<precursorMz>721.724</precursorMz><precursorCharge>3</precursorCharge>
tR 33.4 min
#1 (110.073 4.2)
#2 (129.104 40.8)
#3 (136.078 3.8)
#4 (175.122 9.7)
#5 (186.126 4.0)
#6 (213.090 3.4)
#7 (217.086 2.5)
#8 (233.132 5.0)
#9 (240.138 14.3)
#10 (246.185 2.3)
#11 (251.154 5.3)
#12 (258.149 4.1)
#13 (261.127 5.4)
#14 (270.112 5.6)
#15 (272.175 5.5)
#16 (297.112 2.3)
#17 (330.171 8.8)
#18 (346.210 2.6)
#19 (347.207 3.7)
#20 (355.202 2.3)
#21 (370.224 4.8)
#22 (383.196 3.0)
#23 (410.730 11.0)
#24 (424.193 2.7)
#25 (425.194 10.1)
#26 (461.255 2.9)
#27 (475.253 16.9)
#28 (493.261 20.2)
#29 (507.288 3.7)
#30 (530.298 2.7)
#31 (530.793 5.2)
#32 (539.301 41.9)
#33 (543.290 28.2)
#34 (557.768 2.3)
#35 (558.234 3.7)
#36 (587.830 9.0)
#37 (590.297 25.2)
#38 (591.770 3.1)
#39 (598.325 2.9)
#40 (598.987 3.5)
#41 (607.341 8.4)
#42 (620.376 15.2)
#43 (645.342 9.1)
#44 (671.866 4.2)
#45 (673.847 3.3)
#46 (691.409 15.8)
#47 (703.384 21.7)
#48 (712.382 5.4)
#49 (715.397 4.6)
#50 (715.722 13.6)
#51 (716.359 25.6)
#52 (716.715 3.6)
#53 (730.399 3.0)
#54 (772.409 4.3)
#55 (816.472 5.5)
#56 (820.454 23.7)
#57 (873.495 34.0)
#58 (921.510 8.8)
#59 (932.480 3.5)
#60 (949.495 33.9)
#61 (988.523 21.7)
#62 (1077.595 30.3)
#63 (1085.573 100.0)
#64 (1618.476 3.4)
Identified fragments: 110.073 imm. H | 175.122 y1 | 213.090 int(PD) | 240.138 int(EK-H2O) | 251.154 int(HL) | 258.149 int(EK) | 270.112 int(PDG) | 347.207 y3 | 355.202 int(EKP) | 383.196 int(PDGL) | 461.255 b4-NH3 | 530.793 b9-H2O++ | 543.290 y10++ | 590.297 y5 | 598.325 y11-H2O++ | 607.341 y11++ | 671.866 y12++ | 703.384 y6 | 715.722 p-H2O+++ | 816.472 y7 | 873.495 y8 | 988.523 y9 | 1085.573 y10
Candidate: (ac)-GLKHLTEEKPDGLINEATR
Assignment confidence: 0.99
Molecular formula: C93H155N27O32
Monoisotopic mass: 2162.1331 Da
Precursor neutral mass: 2162.150 Da

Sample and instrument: The sample was sourced from Homo sapiens. Acquired with HCD fragmentation.